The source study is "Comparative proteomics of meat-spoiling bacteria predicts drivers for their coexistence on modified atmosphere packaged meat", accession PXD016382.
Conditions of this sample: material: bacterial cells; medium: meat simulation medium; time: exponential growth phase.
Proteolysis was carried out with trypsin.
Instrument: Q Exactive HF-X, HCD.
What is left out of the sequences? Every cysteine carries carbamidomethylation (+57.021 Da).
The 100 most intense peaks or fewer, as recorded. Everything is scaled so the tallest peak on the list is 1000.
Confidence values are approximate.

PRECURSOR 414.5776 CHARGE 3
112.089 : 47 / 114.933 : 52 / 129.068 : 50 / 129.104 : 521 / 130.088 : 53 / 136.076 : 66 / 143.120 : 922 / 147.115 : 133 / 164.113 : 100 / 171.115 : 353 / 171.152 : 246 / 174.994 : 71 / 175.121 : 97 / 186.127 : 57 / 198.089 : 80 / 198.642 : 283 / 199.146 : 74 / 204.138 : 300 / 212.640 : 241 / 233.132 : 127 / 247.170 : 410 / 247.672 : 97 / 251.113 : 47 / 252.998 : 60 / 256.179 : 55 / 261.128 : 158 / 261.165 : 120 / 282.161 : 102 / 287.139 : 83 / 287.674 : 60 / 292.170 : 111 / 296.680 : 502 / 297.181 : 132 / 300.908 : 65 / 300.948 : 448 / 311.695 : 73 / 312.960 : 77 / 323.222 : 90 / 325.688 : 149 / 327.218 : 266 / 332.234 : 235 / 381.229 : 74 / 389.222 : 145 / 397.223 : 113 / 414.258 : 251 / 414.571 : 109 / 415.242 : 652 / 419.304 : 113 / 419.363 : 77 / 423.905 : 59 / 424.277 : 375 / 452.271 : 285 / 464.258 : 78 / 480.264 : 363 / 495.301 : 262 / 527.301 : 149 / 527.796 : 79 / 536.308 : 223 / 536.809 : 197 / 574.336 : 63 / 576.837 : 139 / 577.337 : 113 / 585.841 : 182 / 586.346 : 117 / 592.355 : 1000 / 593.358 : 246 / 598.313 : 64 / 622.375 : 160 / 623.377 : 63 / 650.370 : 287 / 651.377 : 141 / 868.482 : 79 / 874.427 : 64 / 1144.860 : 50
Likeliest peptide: AVRPPEPYKGK (confident, 99%)
Monoisotopic mass: 1240.6928 Da
Mass error: +14.6 ppm
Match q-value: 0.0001
Taxon: Brochothrix thermosphacta
Order taken from the database: none
Peak annotations: Imm-R-NH3 (112.089), y1-H2O (129.104), y1-NH3 (130.088), Imm-Y (136.076), a2 (143.120), y1 (147.115), b3 2+ (164.113), b2 (171.115), y2-H2O (186.127), y2 (204.138), b4 2+ (212.640), PY-CO internal (233.132), VR internal (256.179), PY internal (261.128), b5 2+ (261.165), YK internal (292.170), y5 2+ (296.680), y5 2+ M+1 (297.181), b6 2+ (325.688), b3 (327.218), y3 (332.234), PYK internal (389.222), b4 (424.277), RPPE internal (480.264), y4 (495.301), y9-H2O 2+ (527.301), y9-NH3 2+ (527.796), y9 2+ (536.308), y9 2+ M+1 (536.809), y10-H2O 2+ (576.837), y10-H2O 2+ M+1 (577.337), y10 2+ (585.841), y10 2+ M+1 (586.346), y5 (592.355), y5 M+1 (593.358), a6 (622.375), a6 M+1 (623.377), b6 (650.370), b6 M+1 (651.377)